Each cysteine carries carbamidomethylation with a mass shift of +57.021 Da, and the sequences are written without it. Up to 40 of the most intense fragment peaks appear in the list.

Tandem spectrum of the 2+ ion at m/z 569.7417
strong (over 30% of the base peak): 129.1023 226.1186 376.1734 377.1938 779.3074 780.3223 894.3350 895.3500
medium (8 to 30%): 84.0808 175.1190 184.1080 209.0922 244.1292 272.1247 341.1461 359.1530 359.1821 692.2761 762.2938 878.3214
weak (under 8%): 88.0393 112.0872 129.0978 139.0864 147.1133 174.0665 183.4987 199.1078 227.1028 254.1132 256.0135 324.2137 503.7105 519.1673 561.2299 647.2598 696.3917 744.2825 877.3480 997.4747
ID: DKDSSNDW[Oxidation]R, probability 99%
PTMs: oxidation on W8
Chemical formula: C45H67N15O20
Theoretical neutral mass: 1137.4687 Da
Precursor error: +0.1 ppm
Bonds covered: 5 of 8
Measured neutral mass: 1137.469 Da
Order not shown by the fragments: D1-K2, S4-N6
Marked peaks: imm K-NH3 84.08; a1 88.04; imm R-NH3 112.09; y1 175.12; b2-H2O 226.12; b2-NH3 227.10; b2 244.13; b3-H2O 341.15; b3 359.15; y2-H2O 359.18; y2 377.19; y8-NH3²⁺ 503.71; parent-NH3²⁺ 561.23; b6 647.26; b7-H2O 744.28; b7 762.29; y6 780.32; y7-H2O 877.35; y7-NH3 878.32; y7 895.35

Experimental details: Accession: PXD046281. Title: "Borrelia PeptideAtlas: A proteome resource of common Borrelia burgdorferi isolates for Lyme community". Sample source (organism): Borreliella burgdorferi. Cultured spirochetes; membrane proteins enriched by surface biotinylation, total proteome fractionated by high pH reversed-phase chromatography; tryptic digests analysed by LC-MS/MS (Q Exactive and other instruments). The sample: run type: fraction series; strain: B31-5A4; extract: total proteome, high pH reversed-phase fractionation; fraction: fraction 2.